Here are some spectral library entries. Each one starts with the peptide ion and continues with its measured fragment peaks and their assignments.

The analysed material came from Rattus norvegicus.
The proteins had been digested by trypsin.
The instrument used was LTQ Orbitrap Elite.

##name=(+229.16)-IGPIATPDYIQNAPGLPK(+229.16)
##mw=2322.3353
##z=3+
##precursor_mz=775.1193
m/z	intensité	attribution
102.127	89
110.071	83
112.075	280
120.081	85
136.076	392	immonium Y
155.082	267	int GP
213.087	191	int PD
226.083	67
227.104	63
230.170	650	cleaved tag
240.171	51
242.151	62	int IQ
243.110	143	int QN
268.167	102	int GPI
314.149	76	int QNA
315.262	97	a1
329.147	61
329.240	72
343.255	217	b1
348.158	109
376.153	136	int PDY
376.276	368	y1
391.755	67
400.279	72	b2
414.292	215
429.089	188
456.342	100
456.959	71
473.329	1000	y2
485.369	64
488.791	86
513.361	344
530.231	66
556.327	57
582.425	71
586.417	115	y3
604.391	60
610.413	151	b4
621.088	59
636.392	60
643.442	96
681.450	217	b5
732.800	61
738.482	99
740.487	686	y5
741.500	119
751.466	73
754.515	61
764.495	62
782.498	459	b6
783.514	104
786.538	95
792.444	65
994.597	443
1073.638	97
1092.646	58
1107.211	80
1119.944	62
1157.668	152
1373.839	61
1383.229	65
1390.869	75
1393.891	80
1781.013	61
Assignment confidence: firm

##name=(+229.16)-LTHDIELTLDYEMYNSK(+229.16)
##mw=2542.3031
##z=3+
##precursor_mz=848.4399
m/z	intensité	attribution
102.040	157
102.058	202
133.044	232
136.076	275	immonium Y
230.171	491	cleaved tag
330.935	163
348.697	810	b4 2+
364.011	164
376.279	294	y1
405.242	218	b5 2+
429.091	452
463.312	241	y2
466.298	193
469.762	1000	b6 2+
505.306	247
506.303	163
516.326	249
526.307	347	b7 2+
567.826	371	b8-H2O 2+
577.354	375	y3
654.653	228
681.885	280	b10-H2O 2+
695.397	169
740.425	300	y4
871.471	291	y5
938.531	272	b6
1000.512	208	y6
1051.613	217	b7
1063.554	209
1573.102	212
1839.198	210
Assignment confidence: firm

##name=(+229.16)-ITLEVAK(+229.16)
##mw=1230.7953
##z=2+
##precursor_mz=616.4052
m/z	intensité	attribution
110.071	70
120.081	17
136.076	27
142.086	32
158.136	15
173.150	48
175.119	43
176.160	75
186.153	35
187.144	28	int TL-CO
188.160	50
215.139	30	int TL
229.166	36
230.170	1000	cleaved tag
241.154	17
248.181	30
269.149	26
315.259	324	a1
343.254	394	b1
344.182	58	int TLE
375.273	18
376.276	276	y1
400.276	54
400.313	18
416.308	25	a2
426.290	23	b2-H2O
433.296	19
444.302	248	b2
447.313	335	y2
477.324	24
497.283	16
513.360	27
529.391	35	a3
539.375	21	b3-H2O
546.381	232	y3
557.386	129	b3
559.302	15
584.348	63
590.409	25
594.392	51
607.400	56	precursor-H2O 2+
657.413	23	y4-H2O
658.433	57	a4
661.445	36
675.424	194	y4
685.424	16
686.429	378	b4
757.503	28	a5
785.497	196	b5
788.508	146	y5
798.502	16
845.529	17
856.535	122	b6
871.547	19	y6-H2O
874.545	32
888.554	19
889.556	425	y6
1002.640	97
1022.503	21
1056.662	26
1059.668	24
1073.678	199
1074.677	318
1076.684	355
Assignment confidence: firm

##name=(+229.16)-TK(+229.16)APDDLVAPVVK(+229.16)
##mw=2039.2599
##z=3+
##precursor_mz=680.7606
m/z	intensité	attribution
102.056	33
110.072	40
158.093	35
169.098	34	int AP
169.133	105	int PV-CO
173.150	34
175.119	162
197.128	91	int PV
230.170	479	cleaved tag
248.181	46
268.166	34	int VAP
287.192	46
301.244	38
331.218	59	b1
336.236	91	y4 2+
343.254	38
359.213	56
366.263	32
376.276	372	y1
380.260	33	b3 2+
433.298	34
444.303	52
473.329	35
475.344	308	y2
486.300	156	b5 2+
515.341	39
520.258	36
543.307	62
543.813	1000	b6 2+
574.412	115	y3
586.359	36
586.860	44
599.857	58
600.355	415	b7 2+
616.350	40
629.875	56
635.891	86
647.896	114
648.384	74
649.890	243	b8 2+
656.419	34
671.465	572	y4
685.408	226	b9 2+
702.402	33
742.503	227	y5
746.408	34
759.510	54	b3
841.573	45	y6
844.555	46
931.503	34
941.571	36
942.076	82
954.654	46	y7
961.470	68
1020.474	52
1086.621	103	b6
1199.702	68	b7
1203.627	45
1203.763	33
1204.596	47
1205.617	36
1207.618	48
1298.777	43	b8
1369.816	41	b9
Assignment confidence: firm

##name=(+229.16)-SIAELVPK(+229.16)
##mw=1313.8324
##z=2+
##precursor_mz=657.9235
m/z	intensité	attribution
102.055	42	immonium E
110.071	38
120.081	78
136.076	59
169.097	63
169.133	41
173.149	49
175.119	88
176.160	80
186.153	55
188.159	66
230.170	1000	cleaved tag
248.181	79
273.212	104
282.181	41
289.209	48	a1
301.244	161
314.171	41	int IAE
317.202	133	b1
329.238	194
343.254	50
345.197	357
376.276	374	y1
402.290	64	a2
430.286	107	b2
442.323	42
444.484	61
447.313	92
473.328	678	y2
501.323	80	b3
504.334	42
513.289	59
523.344	76
572.397	77	y3
573.308	38
575.371	81
598.379	41
626.380	53
630.365	275	b4
644.357	111
662.400	41
685.478	45	y4
686.408	75
687.411	105
743.453	234	b5
790.436	44
800.500	47
810.483	48
814.523	47	y5
842.518	253	b6
856.509	66
870.508	36
871.518	41
885.562	66	y6
888.496	36
967.584	62
968.587	215
985.547	232
1083.616	41
1154.643	75
1155.639	117
1156.659	111
1157.639	155
1159.744	58
Assignment confidence: firm